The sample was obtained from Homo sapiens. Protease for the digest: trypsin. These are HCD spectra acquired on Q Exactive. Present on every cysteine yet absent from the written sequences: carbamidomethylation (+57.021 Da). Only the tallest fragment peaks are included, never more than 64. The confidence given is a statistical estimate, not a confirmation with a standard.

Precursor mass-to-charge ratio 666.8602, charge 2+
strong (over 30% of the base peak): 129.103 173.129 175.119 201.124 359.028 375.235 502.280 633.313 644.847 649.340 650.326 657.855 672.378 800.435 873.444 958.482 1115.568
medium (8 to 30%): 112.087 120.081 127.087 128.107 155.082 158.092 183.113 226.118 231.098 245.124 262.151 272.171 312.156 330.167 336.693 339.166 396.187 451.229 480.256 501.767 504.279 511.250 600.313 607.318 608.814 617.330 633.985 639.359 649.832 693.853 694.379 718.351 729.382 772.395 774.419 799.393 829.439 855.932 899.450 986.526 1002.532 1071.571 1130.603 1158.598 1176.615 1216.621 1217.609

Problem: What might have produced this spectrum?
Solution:
#1 VTQ(+0.98)LTREELSR (confident, 99%)

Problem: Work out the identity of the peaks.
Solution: Imm-R-NH3 (112.087), y1-NH3 (158.092), a2 (173.129), y1 (175.119), b2-H2O (183.113), b2 (201.124), TQ(+0.98) internal (231.098), y2-NH3 (245.124), y2 (262.151), b3-H2O (312.156), b3 (330.167), y3 (375.235), y8^2 (502.280), y4 (504.279), y10-NH3^2 (608.814), y10^2 (617.330), y5 (633.313), prec-H2O^2 (657.855), y6-NH3 (772.395), b7 (829.439), y7-NH3 (873.444), b8 (958.482), y8-NH3 (986.526), b9 (1071.571), y9-NH3 (1115.568), a10 (1130.603), b10 (1158.598), y10-NH3 (1216.621)

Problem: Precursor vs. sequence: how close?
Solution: Referenced to the computed m/z of 666.8595, the error is +1.0 ppm.

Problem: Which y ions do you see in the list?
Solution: y1, y2, y3, y4, y5, y8 and y10.

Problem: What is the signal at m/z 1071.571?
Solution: For m/z 1071.571, the assignment is b9: the first 9 residues (VTQLTREEL), charge 1+.